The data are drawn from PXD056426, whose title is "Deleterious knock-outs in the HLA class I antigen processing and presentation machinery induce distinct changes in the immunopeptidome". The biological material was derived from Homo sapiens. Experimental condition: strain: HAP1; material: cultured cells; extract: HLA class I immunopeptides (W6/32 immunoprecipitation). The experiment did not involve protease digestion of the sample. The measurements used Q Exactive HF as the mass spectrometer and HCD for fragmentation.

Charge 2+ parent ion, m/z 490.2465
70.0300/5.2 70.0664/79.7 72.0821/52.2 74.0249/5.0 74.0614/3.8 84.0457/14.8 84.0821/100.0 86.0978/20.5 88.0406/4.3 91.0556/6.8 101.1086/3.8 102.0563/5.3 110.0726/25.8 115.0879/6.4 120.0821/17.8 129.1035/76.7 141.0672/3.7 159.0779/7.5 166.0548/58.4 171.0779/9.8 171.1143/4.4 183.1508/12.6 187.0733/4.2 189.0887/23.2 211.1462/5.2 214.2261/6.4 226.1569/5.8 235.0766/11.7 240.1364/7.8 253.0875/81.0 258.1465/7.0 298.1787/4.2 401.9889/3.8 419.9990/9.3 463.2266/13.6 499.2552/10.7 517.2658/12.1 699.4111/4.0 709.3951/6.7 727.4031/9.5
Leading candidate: KETGTPISM[+15.9949] (secure)
Calculated mass: 978.4692 Da | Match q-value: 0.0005 | Protein: DNA polymerase alpha catalytic subunit (POLA1, P09884) | Protein positions: 402-410 | Precursor neutral mass: 978.478 Da
Peaks accounted for:
mz,ion
166.0548,y1
253.0875,y2
463.2266,y4
258.1465,b2
517.2658,b5
727.4031,b7
189.0887,y2-CH4SO
235.0766,y2-H2O
240.1364,b2-H2O
499.2552,b5-H2O
709.3951,b7-H2O
101.1086,a1
699.4111,a7
141.0672,internal TG-H2O
159.0779,internal TG
183.1508,internal PI-CO
211.1462,internal PI
298.1787,internal PIS
70.0664,immonium P
74.0614,immonium T
84.0457,immonium E-H2O
84.0821,immonium K-NH3
86.0978,immonium L/I
102.0563,immonium E